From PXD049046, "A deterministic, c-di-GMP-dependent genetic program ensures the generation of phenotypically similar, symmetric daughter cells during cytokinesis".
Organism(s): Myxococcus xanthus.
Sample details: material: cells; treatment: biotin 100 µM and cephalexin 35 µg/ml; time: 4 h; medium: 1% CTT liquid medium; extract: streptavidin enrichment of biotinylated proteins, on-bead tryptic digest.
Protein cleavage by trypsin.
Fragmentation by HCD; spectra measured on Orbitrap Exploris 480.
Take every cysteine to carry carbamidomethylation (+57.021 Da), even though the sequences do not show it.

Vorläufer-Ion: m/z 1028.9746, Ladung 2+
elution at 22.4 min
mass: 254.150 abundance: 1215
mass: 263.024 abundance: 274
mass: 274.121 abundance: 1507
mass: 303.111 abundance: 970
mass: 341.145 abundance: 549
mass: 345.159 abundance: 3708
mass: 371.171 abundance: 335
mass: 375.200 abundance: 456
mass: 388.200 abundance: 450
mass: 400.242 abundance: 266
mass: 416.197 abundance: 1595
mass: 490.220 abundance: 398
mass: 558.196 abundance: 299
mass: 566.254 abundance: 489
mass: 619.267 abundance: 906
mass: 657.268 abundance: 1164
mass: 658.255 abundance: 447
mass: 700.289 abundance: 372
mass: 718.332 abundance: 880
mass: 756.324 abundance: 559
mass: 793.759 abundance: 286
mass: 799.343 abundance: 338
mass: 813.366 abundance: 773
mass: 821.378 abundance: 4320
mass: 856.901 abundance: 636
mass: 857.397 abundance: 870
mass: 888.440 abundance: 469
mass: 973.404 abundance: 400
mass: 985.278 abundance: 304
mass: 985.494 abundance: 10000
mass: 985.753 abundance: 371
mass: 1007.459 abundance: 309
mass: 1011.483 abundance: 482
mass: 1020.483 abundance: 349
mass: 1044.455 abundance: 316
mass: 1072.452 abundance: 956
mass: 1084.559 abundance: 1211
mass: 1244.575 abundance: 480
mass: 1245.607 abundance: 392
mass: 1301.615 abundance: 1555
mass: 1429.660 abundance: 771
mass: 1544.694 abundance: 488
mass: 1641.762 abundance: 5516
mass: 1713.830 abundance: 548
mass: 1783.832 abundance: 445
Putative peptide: LCAAPDQGCVPGLVEDEAR, 0.99
Modifications: only the fixed ones
Monoisotopic mass: 2055.9354 Da
Error: -0.4 ppm
Matched intensity: 89%
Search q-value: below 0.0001
Taxon: Myxococcus xanthus
Order not fixed by the main ion series: L1-C2, G12-L13, E17-R19
Peak assignments: 985.494 -> y9, 1641.762 -> y15, 821.378 -> y15^2, 345.159 -> b3, 416.197 -> b4, 1301.615 -> y12, 274.121 -> b2, 254.150 -> int(VPG), 1084.559 -> y10, 657.268 -> int(PDQGCV), 303.111 -> int(CAA), 1072.452 -> b10, 619.267 -> y5, 718.332 -> y6, 857.397 -> y16^2+i, 813.366 -> b8, 1429.660 -> y13, 856.901 -> y16^2, 756.324 -> b7, 341.145 -> int(PDQ), 1544.694 -> y14, 1244.575 -> y11, 888.440 -> y8, 375.200 -> y3, 388.200 -> a4, 1783.832 -> y17, 973.404 -> b9, 490.220 -> y4, 1044.455 -> a10, 558.196 -> int(PDQGC)